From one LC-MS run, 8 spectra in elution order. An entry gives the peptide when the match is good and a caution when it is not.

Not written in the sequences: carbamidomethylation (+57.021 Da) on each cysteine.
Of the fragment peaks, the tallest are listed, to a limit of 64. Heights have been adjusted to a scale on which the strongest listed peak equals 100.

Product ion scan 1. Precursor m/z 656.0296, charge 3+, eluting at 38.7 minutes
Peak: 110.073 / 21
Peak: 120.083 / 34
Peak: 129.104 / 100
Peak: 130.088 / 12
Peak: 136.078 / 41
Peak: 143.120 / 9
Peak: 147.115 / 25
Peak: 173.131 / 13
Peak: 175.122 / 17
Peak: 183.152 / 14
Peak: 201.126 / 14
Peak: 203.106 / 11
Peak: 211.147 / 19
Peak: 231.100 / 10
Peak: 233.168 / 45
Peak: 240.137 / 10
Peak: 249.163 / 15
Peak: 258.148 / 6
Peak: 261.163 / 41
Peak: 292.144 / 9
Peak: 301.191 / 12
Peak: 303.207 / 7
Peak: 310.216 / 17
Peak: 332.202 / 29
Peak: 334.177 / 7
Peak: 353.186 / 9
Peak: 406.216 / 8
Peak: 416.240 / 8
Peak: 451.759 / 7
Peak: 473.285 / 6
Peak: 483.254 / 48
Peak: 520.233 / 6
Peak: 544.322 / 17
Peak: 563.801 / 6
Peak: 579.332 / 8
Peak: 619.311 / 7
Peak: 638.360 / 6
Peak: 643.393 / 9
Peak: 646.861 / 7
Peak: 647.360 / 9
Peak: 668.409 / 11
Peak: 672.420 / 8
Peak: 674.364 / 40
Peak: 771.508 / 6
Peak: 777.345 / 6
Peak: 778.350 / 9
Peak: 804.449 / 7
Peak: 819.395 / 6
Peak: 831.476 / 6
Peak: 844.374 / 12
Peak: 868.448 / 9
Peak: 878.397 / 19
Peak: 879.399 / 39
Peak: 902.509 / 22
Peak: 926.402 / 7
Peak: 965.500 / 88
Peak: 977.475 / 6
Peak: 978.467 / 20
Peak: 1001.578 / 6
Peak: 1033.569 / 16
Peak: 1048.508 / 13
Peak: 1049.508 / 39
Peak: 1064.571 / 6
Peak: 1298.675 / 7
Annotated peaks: 147.115: y1; 674.364: y6; 406.216: y7²⁺; 868.448: y8; 965.500: y9; 483.254: y9²⁺; 1064.571: y10; 1298.675: y12; 804.449: y15²⁺; 579.332: y16³⁺; 231.100: b2; 668.409: b6; 831.476: b7; 416.240: b7²⁺; 902.509: b8; 451.759: b8²⁺; 1001.578: b9; 646.861: b12²⁺; 129.104: y1-H2O; 130.088: y1-NH3; 258.148: y2-H2O; 203.106: a2; 292.144: int. PGH; 310.216: int. PIV; 473.285: int. PIVY; 544.322: int. PIVYA; 619.311: int. PGHPMV; 643.393: int. PIVYAV; 110.073: imm(H); 136.078: imm(Y); 647.360: b12²⁺+i
Call: TEKPIVYAVPGHPMVAEK
P(correct): 99%
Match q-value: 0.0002
Residues whose order the peaks leave open: T1-E2, P4-V6, P13-E17

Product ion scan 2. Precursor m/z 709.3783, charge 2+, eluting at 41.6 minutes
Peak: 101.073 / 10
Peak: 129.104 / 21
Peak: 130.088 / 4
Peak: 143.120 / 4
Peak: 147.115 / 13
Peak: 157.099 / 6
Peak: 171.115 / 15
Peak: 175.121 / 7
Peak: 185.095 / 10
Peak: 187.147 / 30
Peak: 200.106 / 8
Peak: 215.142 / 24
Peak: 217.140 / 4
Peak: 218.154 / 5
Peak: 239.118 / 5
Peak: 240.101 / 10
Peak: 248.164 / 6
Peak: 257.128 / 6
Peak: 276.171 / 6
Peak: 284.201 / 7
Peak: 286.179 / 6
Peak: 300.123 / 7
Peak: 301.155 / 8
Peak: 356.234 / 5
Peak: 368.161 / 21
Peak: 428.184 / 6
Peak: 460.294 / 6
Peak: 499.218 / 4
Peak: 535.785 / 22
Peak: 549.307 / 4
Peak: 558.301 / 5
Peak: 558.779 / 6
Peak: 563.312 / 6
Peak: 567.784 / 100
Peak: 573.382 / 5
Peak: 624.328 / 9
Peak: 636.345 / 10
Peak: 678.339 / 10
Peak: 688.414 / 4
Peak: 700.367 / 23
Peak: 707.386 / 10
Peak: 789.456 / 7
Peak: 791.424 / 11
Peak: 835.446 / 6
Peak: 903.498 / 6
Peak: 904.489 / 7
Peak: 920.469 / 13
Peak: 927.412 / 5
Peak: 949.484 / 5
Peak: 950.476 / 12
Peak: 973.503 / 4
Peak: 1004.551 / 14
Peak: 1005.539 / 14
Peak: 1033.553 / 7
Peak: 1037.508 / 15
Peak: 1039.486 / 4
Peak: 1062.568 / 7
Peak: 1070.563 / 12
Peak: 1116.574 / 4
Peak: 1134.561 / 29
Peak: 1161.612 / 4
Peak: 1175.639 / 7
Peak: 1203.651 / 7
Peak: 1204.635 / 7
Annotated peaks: 147.115: y1; 218.154: y2; 636.345: y6; 707.386: y7; 835.446: y8; 950.476: y9; 1037.508: y10; 1134.561: y11; 567.784: y11²⁺; 624.328: y12²⁺; 171.115: b2; 284.201: b3; 129.104: y1-H2O; 130.088: y1-NH3; 973.503: y10-CH4SO; 1070.563: y11-CH4SO; 535.785: y11-CH4SO²⁺; 558.779: y11-H2O²⁺; 143.120: a2; 300.123: int. PSD; 428.184: int. PSDQ; 101.073: imm(Q)
Call: IGLPSDQASAM(ox)LAK
P(correct): 90%
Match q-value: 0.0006
Protein match: Penicillin-binding protein (CKN69_12300, A0A7Z8CXM4)
Taxon: Carnobacterium divergens
Residues whose order the peaks leave open: I1-G2, S9-L12
Apparently also in the isolation window: QQQLEIDSDITK, 2+, precursor 709.37. Ions: 248.164: y2; 257.128: b2; 563.312: y5; 678.339: y6; 791.424: y7; 920.469: y8; 1033.553: y9; 1161.612: y10

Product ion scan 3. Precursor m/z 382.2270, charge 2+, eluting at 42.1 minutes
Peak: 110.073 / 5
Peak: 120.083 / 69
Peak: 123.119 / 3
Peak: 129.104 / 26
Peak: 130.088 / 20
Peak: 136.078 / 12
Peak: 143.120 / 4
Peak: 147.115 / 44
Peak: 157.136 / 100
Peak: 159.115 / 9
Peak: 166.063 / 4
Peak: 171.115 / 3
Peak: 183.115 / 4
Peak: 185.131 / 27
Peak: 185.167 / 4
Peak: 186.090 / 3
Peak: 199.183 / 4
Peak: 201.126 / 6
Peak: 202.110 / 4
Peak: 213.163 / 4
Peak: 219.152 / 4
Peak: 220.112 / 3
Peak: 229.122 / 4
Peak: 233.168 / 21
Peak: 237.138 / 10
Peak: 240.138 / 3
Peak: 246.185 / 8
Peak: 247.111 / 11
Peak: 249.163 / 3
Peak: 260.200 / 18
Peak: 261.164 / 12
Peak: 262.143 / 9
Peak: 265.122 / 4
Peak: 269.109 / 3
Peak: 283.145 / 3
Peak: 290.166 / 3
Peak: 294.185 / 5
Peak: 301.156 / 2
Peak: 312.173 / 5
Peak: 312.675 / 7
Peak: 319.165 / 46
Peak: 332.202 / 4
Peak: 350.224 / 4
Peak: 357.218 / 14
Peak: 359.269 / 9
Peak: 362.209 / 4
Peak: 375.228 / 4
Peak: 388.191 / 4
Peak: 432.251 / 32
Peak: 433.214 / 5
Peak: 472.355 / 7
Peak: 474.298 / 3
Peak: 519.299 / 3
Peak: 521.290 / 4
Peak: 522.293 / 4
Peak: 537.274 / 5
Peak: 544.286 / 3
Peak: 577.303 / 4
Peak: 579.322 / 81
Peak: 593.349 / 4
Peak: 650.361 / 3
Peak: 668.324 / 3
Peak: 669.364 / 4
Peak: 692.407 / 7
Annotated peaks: 147.115: y1; 262.143: y2; 319.165: y3; 432.251: y4; 579.322: y5; 290.166: y5²⁺; 692.407: y6; 185.131: b2; 332.202: b3; 129.104: y1-H2O; 130.088: y1-NH3; 301.156: y3-H2O; 157.136: a2; 143.120: int. LG-CO; 171.115: int. LG; 233.168: int. LF-CO; 261.164: int. LF; 433.214: int. FLGD; 120.083: imm(F)
Call: ALFLGDK
P(correct): 99%
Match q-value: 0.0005
Residues whose order the peaks leave open: none
Apparently also in the isolation window: VHLGNFVEVK, 3+, precursor 381.22. Ions: 237.138: b2; 246.185: y2; 350.224: b3; 375.228: y3; 474.298: y4; 521.290: b5

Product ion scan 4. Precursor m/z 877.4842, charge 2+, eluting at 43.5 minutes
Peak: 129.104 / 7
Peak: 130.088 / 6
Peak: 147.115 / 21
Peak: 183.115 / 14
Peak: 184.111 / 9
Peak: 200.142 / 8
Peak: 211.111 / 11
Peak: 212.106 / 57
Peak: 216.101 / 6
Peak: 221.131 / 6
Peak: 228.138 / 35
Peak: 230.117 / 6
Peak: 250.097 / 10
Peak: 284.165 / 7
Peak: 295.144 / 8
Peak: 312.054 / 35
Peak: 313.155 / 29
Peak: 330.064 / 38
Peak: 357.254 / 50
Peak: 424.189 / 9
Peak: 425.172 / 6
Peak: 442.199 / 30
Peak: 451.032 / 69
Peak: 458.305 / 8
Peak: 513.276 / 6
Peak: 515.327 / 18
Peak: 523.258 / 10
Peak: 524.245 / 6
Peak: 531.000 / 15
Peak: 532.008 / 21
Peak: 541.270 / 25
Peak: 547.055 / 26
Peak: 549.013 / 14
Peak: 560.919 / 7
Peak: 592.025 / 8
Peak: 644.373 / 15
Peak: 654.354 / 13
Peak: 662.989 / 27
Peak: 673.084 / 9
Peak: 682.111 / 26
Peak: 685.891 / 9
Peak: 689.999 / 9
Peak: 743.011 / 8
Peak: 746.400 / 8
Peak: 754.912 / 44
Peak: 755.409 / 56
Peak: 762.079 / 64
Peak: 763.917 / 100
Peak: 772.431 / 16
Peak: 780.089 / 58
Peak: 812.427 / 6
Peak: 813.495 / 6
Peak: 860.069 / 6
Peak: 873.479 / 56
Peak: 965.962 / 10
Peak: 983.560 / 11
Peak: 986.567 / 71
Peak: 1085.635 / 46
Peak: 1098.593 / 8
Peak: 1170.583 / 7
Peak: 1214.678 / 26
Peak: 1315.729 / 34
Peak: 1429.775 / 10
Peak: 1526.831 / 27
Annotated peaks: 147.115: y1; 357.254: y3; 458.305: y4; 515.327: y5; 644.373: y6; 772.431: y7; 873.479: y8; 986.567: y9; 1085.635: y10; 1214.678: y11; 1315.729: y12; 1429.775: y13; 1526.831: y14; 763.917: y14²⁺; 228.138: b2; 129.104: y1-H2O; 130.088: y1-NH3; 755.409: y7-NH3; 754.912: y14-H2O²⁺; 812.427: y15-NH3²⁺; 211.111: b2-NH3; 523.258: b5-NH3; 200.142: a2; 184.111: int. NP-CO; 212.106: int. NP; 216.101: int. NT; 230.117: int. TQ; 295.144: int. PNT-H2O; 313.155: int. PNT; 442.199: int. PNTE; 541.270: int. PNTEV; 654.354: int. PNTEVL
Call: INPNTEVLTQEGTPIK
P(correct): 99%
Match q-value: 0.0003
Protein match: Flavocytochrome c (CKN69_03050, A0A5F0MG62)
Taxon: Carnobacterium divergens
Residues whose order the peaks leave open: I1-N2, P14-I15

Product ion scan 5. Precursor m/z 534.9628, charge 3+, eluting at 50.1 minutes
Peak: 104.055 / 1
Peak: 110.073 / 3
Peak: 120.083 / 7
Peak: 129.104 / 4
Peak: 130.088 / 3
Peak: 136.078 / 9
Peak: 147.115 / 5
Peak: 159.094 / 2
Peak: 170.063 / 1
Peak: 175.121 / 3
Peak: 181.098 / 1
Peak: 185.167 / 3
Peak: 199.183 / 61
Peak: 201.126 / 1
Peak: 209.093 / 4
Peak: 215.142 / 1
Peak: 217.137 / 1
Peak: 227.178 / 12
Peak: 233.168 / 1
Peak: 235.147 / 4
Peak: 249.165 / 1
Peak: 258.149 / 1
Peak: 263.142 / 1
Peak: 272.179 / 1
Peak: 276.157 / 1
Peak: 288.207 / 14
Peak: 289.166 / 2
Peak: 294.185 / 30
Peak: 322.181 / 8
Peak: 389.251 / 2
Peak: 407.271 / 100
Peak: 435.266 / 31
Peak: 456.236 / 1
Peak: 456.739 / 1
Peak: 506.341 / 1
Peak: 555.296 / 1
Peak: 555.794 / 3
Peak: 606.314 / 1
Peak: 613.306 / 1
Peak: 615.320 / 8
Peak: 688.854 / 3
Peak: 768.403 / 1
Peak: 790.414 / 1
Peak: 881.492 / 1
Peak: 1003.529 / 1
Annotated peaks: 147.115: y1; 276.157: y2; 389.251: y3; 790.414: y6; 1003.529: y8; 615.320: y10²⁺; 688.854: y11²⁺; 227.178: b2; 129.104: y1-H2O; 130.088: y1-NH3; 258.149: y2-H2O; 606.314: y10-H2O²⁺; 199.183: a2; 110.073: imm(H); 120.083: imm(F); 136.078: imm(Y)
Call: LIFPENVHTYLEK
P(correct): 99%
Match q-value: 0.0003
Protein match: Alpha/beta hydrolase (CKN69_05910, A0A7Z8D0S2)
Taxon: Carnobacterium divergens
Residues whose order the peaks leave open: P4-E5, N6-V7, H8-Y10

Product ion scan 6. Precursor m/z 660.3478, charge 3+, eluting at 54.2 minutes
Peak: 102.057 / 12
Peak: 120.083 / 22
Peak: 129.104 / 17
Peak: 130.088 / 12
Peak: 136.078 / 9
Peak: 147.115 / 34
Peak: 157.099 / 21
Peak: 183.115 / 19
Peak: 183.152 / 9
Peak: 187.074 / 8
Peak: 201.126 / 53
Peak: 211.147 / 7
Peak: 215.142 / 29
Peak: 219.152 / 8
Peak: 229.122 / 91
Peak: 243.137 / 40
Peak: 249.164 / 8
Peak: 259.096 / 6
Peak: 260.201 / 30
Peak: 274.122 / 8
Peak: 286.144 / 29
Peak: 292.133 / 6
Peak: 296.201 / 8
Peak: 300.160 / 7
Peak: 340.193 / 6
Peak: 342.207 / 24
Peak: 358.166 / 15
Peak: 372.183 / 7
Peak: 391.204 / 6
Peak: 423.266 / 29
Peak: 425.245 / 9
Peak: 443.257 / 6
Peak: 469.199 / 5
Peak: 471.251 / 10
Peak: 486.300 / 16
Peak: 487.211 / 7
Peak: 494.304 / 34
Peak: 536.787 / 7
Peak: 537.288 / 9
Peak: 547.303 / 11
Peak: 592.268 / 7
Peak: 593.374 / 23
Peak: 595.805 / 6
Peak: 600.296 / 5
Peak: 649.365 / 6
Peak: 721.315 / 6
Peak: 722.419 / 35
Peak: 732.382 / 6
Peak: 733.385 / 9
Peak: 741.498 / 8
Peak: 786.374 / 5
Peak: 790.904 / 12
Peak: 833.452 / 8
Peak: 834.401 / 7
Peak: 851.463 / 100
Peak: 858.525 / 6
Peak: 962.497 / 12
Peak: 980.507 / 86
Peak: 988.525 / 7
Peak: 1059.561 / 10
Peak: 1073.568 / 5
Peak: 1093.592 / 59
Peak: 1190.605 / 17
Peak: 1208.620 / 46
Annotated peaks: 147.115: y1; 260.201: y2; 486.300: y4; 649.365: y5; 988.525: y8; 1059.561: y9; 1190.605: y10; 595.805: y10²⁺; 790.904: y14²⁺; 157.099: b2; 286.144: b3; 130.088: y1-NH3; 129.104: a2; 274.122: int. GSF-H2O; 292.133: int. GSF; 300.160: int. GEI; 340.193: int. PEL; 391.204: int. GSFV; 102.057: imm(E); 120.083: imm(F); 136.078: imm(Y)
Call: VGEIGSFVMATTHYPELK
P(correct): 99%
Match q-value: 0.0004
Protein match: Endonuclease MutS2 (mutS2, A0AAW8RDT4)
Taxon: Carnobacterium divergens
Residues whose order the peaks leave open: V1-G2, G5-V8, T11-H13, P15-E16

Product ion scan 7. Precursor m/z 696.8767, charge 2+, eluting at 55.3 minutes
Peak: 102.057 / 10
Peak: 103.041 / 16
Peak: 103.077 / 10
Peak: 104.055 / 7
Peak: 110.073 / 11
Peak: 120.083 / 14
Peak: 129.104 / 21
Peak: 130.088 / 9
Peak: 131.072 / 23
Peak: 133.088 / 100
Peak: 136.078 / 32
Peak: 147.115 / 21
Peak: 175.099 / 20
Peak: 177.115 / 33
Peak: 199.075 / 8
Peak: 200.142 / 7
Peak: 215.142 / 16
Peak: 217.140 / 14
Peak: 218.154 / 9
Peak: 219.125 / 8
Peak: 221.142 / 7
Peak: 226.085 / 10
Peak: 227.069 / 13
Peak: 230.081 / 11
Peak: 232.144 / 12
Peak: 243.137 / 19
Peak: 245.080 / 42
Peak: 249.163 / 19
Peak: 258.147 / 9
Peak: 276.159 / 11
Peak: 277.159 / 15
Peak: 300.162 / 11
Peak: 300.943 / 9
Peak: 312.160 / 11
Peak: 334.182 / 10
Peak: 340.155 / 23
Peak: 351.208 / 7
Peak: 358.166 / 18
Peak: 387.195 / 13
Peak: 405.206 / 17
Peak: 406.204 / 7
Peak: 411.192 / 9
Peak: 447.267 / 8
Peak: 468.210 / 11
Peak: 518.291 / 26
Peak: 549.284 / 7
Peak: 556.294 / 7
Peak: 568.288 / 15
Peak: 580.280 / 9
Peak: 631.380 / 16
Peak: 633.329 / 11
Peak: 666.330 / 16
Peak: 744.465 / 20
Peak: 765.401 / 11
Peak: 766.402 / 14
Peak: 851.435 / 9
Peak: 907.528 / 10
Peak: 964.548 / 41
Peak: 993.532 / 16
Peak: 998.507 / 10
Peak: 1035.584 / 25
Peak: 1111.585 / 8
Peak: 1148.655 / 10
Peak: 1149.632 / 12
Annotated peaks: 147.115: y1; 276.159: y2; 405.206: y3; 518.291: y4; 631.380: y5; 744.465: y6; 907.528: y7; 964.548: y8; 1035.584: y9; 245.080: b2; 358.166: b3; 129.104: y1-H2O; 130.088: y1-NH3; 258.147: y2-H2O; 387.195: y3-H2O; 227.069: b2-H2O; 340.155: b3-H2O; 411.192: b4-H2O; 468.210: b5-H2O; 102.057: a1; 300.162: int. DLA; 334.182: int. GYL; 447.267: int. GYLI; 136.078: imm(Y)
Call: EDLAGYLIIEEK
P(correct): 99%
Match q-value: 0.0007
Protein match: ABC transporter permease (CKN69_12960, A0A2R8A2C4)
Taxon: Carnobacterium divergens
Residues whose order the peaks leave open: E1-D2

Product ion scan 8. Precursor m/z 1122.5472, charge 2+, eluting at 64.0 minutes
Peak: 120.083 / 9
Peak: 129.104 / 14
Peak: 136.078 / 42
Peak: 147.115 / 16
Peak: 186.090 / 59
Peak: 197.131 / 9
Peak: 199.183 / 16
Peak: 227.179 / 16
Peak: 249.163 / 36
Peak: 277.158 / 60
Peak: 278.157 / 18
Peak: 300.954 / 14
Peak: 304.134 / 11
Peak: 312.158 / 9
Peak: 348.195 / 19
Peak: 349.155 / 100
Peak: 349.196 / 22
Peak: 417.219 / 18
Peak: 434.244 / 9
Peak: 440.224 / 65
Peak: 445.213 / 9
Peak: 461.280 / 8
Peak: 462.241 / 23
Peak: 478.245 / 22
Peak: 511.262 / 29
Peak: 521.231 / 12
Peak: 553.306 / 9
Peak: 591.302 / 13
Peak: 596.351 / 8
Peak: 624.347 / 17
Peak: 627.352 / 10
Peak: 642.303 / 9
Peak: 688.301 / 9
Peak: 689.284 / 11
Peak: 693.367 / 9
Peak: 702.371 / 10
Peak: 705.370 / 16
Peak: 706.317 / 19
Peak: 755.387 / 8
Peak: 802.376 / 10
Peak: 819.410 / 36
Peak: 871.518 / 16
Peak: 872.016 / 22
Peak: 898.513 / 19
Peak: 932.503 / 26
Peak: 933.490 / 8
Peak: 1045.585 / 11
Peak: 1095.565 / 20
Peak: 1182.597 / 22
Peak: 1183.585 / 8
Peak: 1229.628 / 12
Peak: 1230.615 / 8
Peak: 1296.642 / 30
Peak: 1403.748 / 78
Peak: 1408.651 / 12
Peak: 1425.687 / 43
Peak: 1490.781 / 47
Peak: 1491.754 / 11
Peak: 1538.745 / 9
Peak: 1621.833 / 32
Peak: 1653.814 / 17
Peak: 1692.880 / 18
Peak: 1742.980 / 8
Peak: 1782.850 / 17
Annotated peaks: 147.115: y1; 278.157: y2; 349.196: y3; 478.245: y4; 705.370: y6; 819.410: y7; 932.503: y8; 1095.565: y9; 1182.597: y10; 1296.642: y11; 1425.687: y12; 1653.814: y14; 1782.850: y15; 186.090: b2; 349.155: b3; 462.241: b4; 706.317: b6; 129.104: y1-H2O; 445.213: b4-NH3; 688.301: b6-H2O; 689.284: b6-NH3; 802.376: b7-NH3; 1408.651: b12-NH3; 434.244: a4; 521.231: int. YIED; 136.078: imm(Y)
Call: ANYIEDLENSYLNNIEAMK
P(correct): 50%
Alternative assignments: ANYIEDIENSYLNNLEAMK, probability 50%
These differ only by I and L, which have the same mass.
Apparently also in the isolation window: IYYLAMSPNFFGTITEHLK, 2+, precursor 1123.09. Ions: 277.158: b2; 440.224: b3; 553.306: b4; 624.347: b5; 627.352: y5; 755.387: b6; 898.513: y8; 1045.585: y9; 1403.748: y12; 1490.781: y13; 1621.833: y14

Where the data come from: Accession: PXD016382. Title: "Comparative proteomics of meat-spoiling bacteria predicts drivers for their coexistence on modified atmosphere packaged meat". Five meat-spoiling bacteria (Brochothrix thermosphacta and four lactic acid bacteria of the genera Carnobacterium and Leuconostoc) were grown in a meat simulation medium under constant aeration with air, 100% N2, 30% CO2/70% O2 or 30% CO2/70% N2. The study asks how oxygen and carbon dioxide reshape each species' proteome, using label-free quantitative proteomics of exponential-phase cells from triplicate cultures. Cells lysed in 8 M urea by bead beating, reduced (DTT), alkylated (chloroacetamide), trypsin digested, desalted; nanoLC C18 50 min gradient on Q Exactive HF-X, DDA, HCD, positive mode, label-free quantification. Conditions of this sample: material: bacterial cells; medium: meat simulation medium; time: exponential growth phase. Protease: trypsin. Precursors were fragmented using HCD; instrument: Q Exactive HF-X.